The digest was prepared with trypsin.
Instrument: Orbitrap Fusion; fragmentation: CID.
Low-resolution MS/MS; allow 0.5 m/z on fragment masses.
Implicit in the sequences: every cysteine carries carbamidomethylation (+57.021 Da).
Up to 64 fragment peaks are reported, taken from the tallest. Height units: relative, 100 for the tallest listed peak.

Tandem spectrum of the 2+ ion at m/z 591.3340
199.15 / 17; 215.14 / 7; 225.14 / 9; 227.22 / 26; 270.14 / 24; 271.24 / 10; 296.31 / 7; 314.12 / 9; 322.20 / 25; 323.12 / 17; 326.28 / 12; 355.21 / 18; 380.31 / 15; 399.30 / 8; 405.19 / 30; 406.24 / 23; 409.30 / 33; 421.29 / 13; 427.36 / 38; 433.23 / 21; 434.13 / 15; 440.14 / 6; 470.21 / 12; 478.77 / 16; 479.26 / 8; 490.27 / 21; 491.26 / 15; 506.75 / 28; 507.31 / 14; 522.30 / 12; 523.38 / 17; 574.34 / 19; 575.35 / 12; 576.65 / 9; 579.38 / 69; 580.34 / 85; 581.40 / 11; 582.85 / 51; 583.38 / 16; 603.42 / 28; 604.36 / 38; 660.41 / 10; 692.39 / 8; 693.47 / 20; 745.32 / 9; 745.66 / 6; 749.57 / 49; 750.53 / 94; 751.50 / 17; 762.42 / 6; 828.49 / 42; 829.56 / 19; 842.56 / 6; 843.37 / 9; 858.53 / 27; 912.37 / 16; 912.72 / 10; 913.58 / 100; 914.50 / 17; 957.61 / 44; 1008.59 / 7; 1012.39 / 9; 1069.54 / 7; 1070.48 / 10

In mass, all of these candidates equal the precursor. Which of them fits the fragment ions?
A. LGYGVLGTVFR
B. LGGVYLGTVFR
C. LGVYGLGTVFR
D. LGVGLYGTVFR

Candidate C, LGVYGLGTVFR. Matched b and y fragment ions: 9 for A, 9 for B, 13 for C and 10 for D.

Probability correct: 0.99
Matched peaks: 322.20 = y2, 421.29 = y3, 522.30 = y4, 579.38 = y5, 692.39 = y6, 749.57 = y7, 912.37 = y8, 270.14 = b3, 433.23 = b4, 490.27 = b5, 603.42 = b6, 660.41 = b7, 842.56 = b9-H2O